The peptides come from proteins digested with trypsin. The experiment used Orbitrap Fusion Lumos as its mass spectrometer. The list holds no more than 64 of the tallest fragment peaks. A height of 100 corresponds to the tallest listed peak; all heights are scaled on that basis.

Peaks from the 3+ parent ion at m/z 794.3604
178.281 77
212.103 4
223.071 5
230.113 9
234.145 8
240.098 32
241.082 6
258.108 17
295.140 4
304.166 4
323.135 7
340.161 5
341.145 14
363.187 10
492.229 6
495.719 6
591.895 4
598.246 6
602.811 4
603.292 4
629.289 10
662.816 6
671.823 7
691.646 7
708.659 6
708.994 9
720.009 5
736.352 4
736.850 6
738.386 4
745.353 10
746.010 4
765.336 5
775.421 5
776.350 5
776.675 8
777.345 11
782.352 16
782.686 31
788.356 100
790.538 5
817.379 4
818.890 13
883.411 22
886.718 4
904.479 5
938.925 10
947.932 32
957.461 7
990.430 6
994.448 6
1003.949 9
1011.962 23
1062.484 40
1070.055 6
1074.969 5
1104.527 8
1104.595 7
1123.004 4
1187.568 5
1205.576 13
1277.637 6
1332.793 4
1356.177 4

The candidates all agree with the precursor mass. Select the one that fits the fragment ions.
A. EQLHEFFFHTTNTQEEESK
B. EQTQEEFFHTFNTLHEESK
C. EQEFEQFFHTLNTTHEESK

It's B: EQTQEEFFHTFNTLHEESK.

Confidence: confident, 99%
Marked peaks: 230.113 (a2) | 234.145 (y2) | 240.098 (b2-H2O) | 241.082 (b2-NH3) | 258.108 (b2) | 341.145 (b3-H2O) | 363.187 (y3) | 492.229 (y4) | 598.246 (b5-H2O) | 603.292 (y10²⁺) | 629.289 (y5) | 662.816 (y11-H2O²⁺) | 671.823 (y11²⁺) | 708.659 (y17³⁺) | 708.994 (y17³⁺ M+1) | 736.352 (y12-H2O²⁺) | 736.850 (y12-H2O²⁺ M+1) | 745.353 (y12²⁺) | 788.356 (precursor-H2O³⁺) | 818.890 (y13²⁺) | 883.411 (y14²⁺) | 938.925 (y15-H2O²⁺) | 947.932 (y15²⁺) | 957.461 (y8) | 1011.962 (y16²⁺) | 1062.484 (y17²⁺) | 1104.527 (y9) | 1187.568 (y10-H2O) | 1205.576 (y10)